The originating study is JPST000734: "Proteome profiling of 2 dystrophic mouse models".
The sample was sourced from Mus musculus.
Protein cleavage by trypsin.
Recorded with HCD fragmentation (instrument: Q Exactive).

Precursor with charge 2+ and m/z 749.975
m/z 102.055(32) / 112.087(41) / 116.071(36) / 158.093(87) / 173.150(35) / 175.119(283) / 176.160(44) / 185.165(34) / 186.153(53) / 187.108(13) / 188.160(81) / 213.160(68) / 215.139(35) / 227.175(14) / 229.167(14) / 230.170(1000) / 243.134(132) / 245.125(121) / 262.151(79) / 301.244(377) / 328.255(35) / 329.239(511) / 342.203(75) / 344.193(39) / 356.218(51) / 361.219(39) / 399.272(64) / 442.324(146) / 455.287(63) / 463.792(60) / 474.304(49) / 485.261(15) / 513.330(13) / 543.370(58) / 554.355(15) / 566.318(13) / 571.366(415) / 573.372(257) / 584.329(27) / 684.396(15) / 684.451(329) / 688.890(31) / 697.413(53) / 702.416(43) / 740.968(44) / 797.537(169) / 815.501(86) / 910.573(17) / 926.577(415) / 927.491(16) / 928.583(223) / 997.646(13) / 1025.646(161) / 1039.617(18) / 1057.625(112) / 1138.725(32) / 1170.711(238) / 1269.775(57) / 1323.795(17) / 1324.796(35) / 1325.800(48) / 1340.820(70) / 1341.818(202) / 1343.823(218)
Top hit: [+229.1629]-VLEILEVLVSR
Conf.: 0.99
Chemical formula: C66[13C]4H124N15[15N]O19
Share of listed intensity explained: 83%
Bond coverage: 10 of 10
From protein: RILP-like protein 1 (Rilpl1, Q9JJC6)
Protein's organism: Mus musculus
Neutral mass: 1497.935 Da
Order not fixed by the main ion series: none
Identified fragments:
m/z 102.055(32) <imm. E> / 112.087(41) <imm. R-NH3> / 116.071(36) <?> / 158.093(87) <y1-NH3> / 173.150(35) <?> / 175.119(283) <y1> / 176.160(44) <?> / 185.165(34) <internal VL-CO> / 186.153(53) <?> / 187.108(13) <internal VS> / 188.160(81) <?> / 213.160(68) <internal VL> / 215.139(35) <internal LE-CO> / 227.175(14) <internal IL> / 229.167(14) <?> / 230.170(1000) <intact tag> / 243.134(132) <internal LE> / 245.125(121) <y2-NH3> / 262.151(79) <y2> / 301.244(377) <a1> / 328.255(35) <?> / 329.239(511) <b1> / 342.203(75) <internal LEV> / 344.193(39) <y3-NH3> / 356.218(51) <internal LEI> / 361.219(39) <y3> / 399.272(64) <?> / 442.324(146) <b2> / 455.287(63) <internal ILEV> / 463.792(60) <?> / 474.304(49) <y4> / 485.261(15) <internal EILE> / 513.330(13) <?> / 543.370(58) <a3> / 554.355(15) <?> / 566.318(13) <?> / 571.366(415) <b3> / 573.372(257) <y5> / 584.329(27) <?> / 684.396(15) <?> / 684.451(329) <b4> / 688.890(31) <?> / 697.413(53) <?> / 702.416(43) <y6> / 740.968(44) <prec-H2O²⁺> / 797.537(169) <b5> / 815.501(86) <y7> / 910.573(17) <y8-H2O> / 926.577(415) <b6> / 927.491(16) <?> / 928.583(223) <y8> / 997.646(13) <a7> / 1025.646(161) <b7> / 1039.617(18) <y9-H2O> / 1057.625(112) <y9> / 1138.725(32) <b8> / 1170.711(238) <y10> / 1269.775(57) <?> / 1323.795(17) <?> / 1324.796(35) <?> / 1325.800(48) <?> / 1340.820(70) <?> / 1341.818(202) <?> / 1343.823(218) <?>